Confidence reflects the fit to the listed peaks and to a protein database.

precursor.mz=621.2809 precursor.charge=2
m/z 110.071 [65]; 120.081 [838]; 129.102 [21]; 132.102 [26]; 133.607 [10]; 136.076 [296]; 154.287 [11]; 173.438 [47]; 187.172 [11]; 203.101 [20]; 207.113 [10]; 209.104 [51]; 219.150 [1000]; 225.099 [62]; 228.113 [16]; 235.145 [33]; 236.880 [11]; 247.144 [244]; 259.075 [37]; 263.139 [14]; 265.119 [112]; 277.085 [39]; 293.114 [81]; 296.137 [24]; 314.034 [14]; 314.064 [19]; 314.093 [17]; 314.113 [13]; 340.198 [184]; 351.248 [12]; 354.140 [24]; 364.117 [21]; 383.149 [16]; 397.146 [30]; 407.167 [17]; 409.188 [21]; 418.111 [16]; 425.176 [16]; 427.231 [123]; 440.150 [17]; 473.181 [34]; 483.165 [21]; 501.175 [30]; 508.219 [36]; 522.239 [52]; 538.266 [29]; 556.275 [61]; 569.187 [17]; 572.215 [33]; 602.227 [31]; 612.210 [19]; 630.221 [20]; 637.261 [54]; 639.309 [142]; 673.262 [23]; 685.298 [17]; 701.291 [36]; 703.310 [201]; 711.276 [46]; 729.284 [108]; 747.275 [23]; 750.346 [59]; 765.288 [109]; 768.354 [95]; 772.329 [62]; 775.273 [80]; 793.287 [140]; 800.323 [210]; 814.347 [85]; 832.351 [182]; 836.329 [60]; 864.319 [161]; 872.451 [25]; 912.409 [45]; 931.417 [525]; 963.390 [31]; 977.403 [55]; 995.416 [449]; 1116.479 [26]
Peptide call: FVYEM(ox)ESHAI
Assignment confidence: 0.99
Elemental formula: C56H80N12O18S; Explained intensity: 73%; Backbone bonds with an ion: 7 of 9; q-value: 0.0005; Species: Homo sapiens; Residues the ladder does not order: F1-V2, H8-A9
Fragment annotation: 132.102 (y1), 340.198 (y3), 427.231 (y4), 556.275 (y5), 703.310 (y6), 832.351 (y7), 995.416 (y8), 247.144 (b2), 538.266 (y5-H2O), 639.309 (y6-CH4SO), 685.298 (y6-H2O), 768.354 (y7-CH4SO), 814.347 (y7-H2O), 931.417 (y8-CH4SO), 977.403 (y8-H2O), 219.150 (a2), 209.104 (internal-HA), 225.099 (internal-SH), 235.145 (internal-VY-CO), 259.075 (internal-EM(ox)-H2O), 263.139 (internal-VY), 265.119 (internal-YE-CO), 277.085 (internal-EM(ox)), 293.114 (internal-YE), 296.137 (internal-SHA), 354.140 (internal-ESH), 364.117 (internal-M(ox)ES), 425.176 (internal-ESHA), 440.150 (internal-YEM(ox)), 501.175 (internal-M(ox)ESH), 110.071 (immonium H), 120.081 (immonium F), 136.076 (immonium Y)

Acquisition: The specimen is from Homo sapiens. The peptides were measured without protease digestion. Spectra were acquired on Orbitrap Fusion.